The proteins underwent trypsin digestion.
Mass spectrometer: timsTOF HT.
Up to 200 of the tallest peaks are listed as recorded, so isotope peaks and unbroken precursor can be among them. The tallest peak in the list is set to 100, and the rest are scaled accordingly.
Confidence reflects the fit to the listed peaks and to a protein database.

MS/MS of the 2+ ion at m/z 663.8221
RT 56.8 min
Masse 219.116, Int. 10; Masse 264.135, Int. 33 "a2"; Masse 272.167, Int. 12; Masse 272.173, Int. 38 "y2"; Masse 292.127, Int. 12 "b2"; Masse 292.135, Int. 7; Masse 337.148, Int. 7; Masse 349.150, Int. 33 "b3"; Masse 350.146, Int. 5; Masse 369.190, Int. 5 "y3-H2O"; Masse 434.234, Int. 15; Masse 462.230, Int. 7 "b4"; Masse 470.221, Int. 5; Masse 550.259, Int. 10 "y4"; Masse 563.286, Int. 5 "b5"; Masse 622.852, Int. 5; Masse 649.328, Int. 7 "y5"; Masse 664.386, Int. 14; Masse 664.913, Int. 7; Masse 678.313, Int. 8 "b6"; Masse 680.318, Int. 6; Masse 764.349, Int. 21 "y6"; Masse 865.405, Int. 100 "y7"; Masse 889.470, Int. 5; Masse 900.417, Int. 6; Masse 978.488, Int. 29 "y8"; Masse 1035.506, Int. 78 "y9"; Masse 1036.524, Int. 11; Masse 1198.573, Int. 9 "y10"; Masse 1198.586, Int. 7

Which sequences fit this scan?
* [Carbamidomethyl]-AYGITDVYDPR - 0.85

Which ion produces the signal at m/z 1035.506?
The ion at m/z 1035.506 is y9, corresponding to the last 9 residues (GITDVYDPR), charge 1+.